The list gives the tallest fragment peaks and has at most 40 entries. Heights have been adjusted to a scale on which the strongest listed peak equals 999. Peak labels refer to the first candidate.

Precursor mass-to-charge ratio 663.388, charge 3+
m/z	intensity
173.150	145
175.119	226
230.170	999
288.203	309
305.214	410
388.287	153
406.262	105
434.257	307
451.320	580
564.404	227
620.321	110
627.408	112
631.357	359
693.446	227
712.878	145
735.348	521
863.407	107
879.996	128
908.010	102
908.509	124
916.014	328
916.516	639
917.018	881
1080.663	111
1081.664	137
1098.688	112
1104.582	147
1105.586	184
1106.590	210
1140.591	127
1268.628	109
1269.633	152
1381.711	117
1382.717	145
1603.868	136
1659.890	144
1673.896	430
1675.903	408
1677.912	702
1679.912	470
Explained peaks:
mz,ion
451.320,y1
564.404,y2
693.446,y3
627.408,y5++
434.257,b1
620.321,b3
735.348,b4
863.407,b5
712.878,b7++
406.262,a1
305.214,whole tag
Leading candidate: [TMTpro]-EGEDQK[TMTpro]EIK[TMTpro] [99%]
Modified residues: a TMTpro tag on the N-terminus, a TMTpro tag on K6 and a TMTpro tag on K9; Formula: C68[13C]21H149N15[15N]6O28; Matched intensity: 26%; Backbone bonds with an ion: 7 of 8; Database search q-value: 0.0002; Observed mass: 1987.142 Da; Order not shown by the fragments: G2-E3

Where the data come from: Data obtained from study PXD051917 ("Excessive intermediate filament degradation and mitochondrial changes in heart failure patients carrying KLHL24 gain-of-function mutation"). Organism of origin: Homo sapiens. Cleavage enzyme: trypsin. Run on Orbitrap Exploris 480, fragmented with HCD.